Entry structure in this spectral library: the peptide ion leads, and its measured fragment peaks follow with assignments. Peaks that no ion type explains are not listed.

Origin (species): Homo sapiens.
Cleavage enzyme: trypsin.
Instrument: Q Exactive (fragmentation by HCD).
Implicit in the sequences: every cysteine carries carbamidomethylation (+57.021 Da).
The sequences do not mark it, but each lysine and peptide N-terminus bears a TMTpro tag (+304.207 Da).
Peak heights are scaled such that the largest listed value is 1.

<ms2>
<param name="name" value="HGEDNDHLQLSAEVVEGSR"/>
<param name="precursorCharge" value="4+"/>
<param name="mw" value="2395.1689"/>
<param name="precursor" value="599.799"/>
<mz>101.071 102.055 110.072 112.087 158.093 159.077 175.119 183.113 201.087 201.124 221.641 229.119 242.150 245.125 250.151 302.146 305.214 319.172 370.503 414.279 430.205 431.187 442.273 448.216 450.884 486.721 546.245 547.284 555.251 611.793 646.352 675.822 732.364 743.365 766.875 775.395 802.391 846.431 933.464 972.435 1046.547 1109.493</mz>
<intensity>0.11 0.26 1.00 0.08 0.15 0.07 0.36 0.07 0.08 0.13 0.15 0.24 0.11 0.06 0.06 0.11 0.17 0.46 0.11 0.06 0.09 0.06 0.15 0.55 0.18 0.32 0.07 0.57 0.68 0.27 0.32 0.40 0.12 0.09 0.15 0.15 0.06 0.09 0.10 0.35 0.06 0.06</intensity>
<annotation>"immonium Q" "immonium E" "immonium H" "immonium R-NH3" "y1-NH3" "internal SA" "y1" "internal LS-H2O" "internal AE" "internal LS" "b1 2+" "internal EV" "internal LQ" "y2-NH3" "b2 2+" "y3-NH3" "tag ion" "y3" "b7 3+" "a1" "y4-H2O" "y4-NH3" "b1" "y4" "b9 3+" "b6 2+" "b7-H2O 2+" "y5" "b7 2+" "b8 2+" "y6" "b9 2+" "b10 2+" "b4" "b11-H2O 2+" "y7" "b12-H2O 2+" "y8" "y9" "b6" "y10" "b7"</annotation>
</ms2>
Certainty: confident

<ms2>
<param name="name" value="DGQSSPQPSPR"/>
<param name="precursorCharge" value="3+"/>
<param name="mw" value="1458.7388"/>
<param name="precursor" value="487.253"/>
<mz>101.071 112.087 157.097 158.092 167.082 175.119 185.092 198.124 226.118 228.632 255.145 272.172 283.655 305.214 332.674 341.188 342.177 359.203 410.201 420.241 438.246 439.229 456.256 477.263 566.304 567.288 577.327 584.314 605.321 664.356 674.343 681.367 692.353 751.390 761.374 762.365 768.398 779.385 855.431</mz>
<intensity>0.08 0.03 0.05 0.03 0.04 0.09 0.04 0.10 0.28 0.03 0.31 0.12 0.04 0.09 0.05 0.04 0.05 0.08 0.03 0.27 0.09 0.08 1.00 0.30 0.03 0.12 0.11 0.08 0.31 0.07 0.23 0.68 0.14 0.07 0.08 0.02 0.05 0.06 0.05</intensity>
<annotation>"immonium Q" "immonium R-NH3" "internal SP-CO" "y1-NH3" "internal SP-H2O" "y1" "internal SP" "internal PQ-CO" "internal PQ" "y4 2+" "y2-NH3" "y2" "y5-H2O 2+" "tag ion" "y6-NH3 2+" "y6 2+" "y3-NH3" "y3" "internal SPQP" "b1" "y4-H2O" "y4-NH3" "y4" "b2" "y5-H2O" "y5-NH3" "a3" "y5" "b3" "a4" "b4-H2O" "y6" "b4" "a5" "b5-H2O" "b5-NH3" "y7" "b5" "y8"</annotation>
</ms2>
Certainty: confident

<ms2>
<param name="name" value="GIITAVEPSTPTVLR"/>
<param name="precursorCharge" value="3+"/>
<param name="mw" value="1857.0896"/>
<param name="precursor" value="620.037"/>
<mz>102.055 143.118 157.097 167.082 171.113 175.119 181.097 185.092 199.108 280.165 288.203 298.176 305.214 362.236 447.325 475.320 488.319 560.410 568.345 585.372 588.404 671.441 686.420 689.452 732.495 742.479 760.489 773.452 852.488 859.557 870.504 981.534 999.547</mz>
<intensity>0.15 0.34 0.07 0.11 0.09 0.24 0.11 0.07 0.08 0.07 0.06 0.08 0.14 0.31 0.19 0.92 0.06 0.06 0.08 0.40 0.42 0.52 0.09 0.38 0.05 0.15 0.48 0.21 0.09 0.09 1.00 0.07 0.12</intensity>
<annotation>"immonium E" "internal AV-CO" "internal PS-CO" "internal PS-H2O" "internal AV" "y1" "internal TP-H2O" "internal PS" "internal TP" "internal PTV-H2O" "y2" "internal PTV" "tag ion" "b1" "a2" "b2" "y4" "a3" "y5-NH3" "y5" "b3" "b4-H2O" "y6" "b4" "a5" "b5-H2O" "b5" "y7" "y8-H2O" "b6" "y8" "y9-H2O" "y9"</annotation>
</ms2>
Certainty: confident